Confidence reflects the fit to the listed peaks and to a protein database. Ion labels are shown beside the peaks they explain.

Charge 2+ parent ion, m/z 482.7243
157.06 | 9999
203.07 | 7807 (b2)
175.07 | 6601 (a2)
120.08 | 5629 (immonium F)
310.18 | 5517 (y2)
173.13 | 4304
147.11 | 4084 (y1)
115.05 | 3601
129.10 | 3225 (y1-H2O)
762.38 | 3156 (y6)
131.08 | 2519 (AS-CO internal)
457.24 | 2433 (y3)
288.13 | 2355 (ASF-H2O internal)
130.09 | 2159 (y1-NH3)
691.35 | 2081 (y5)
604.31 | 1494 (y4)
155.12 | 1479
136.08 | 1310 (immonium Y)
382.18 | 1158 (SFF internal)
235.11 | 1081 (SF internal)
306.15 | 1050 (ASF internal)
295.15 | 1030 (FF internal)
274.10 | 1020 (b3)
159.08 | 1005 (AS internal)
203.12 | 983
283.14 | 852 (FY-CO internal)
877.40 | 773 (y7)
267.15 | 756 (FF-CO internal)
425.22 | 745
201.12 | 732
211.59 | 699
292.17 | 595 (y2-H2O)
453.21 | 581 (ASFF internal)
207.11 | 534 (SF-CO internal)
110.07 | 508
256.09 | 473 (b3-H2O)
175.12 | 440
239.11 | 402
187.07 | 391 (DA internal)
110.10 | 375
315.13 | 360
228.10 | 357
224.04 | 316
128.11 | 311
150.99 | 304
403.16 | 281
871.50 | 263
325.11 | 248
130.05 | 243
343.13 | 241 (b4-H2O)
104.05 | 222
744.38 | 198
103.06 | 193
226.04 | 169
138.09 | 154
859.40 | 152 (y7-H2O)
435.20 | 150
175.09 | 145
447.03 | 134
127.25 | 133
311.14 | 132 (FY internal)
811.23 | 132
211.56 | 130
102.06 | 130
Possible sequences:
  SDASFFYK - 0.99
Calculated monoisotopic mass: 963.4338 Da | Cleavages seen: 7 of 7 | Organism: Bacillus subtilis | Measured neutral mass: 963.434 Da | Termini: one end was not made by the enzyme | Order not shown by the fragments: none

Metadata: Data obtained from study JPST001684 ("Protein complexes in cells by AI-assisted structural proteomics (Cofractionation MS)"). The sample is from Bacillus subtilis subsp. subtilis str. 168. The sample: strain: 168. Protein digestion was performed with trypsin. Mass spectrometer used: Q Exactive.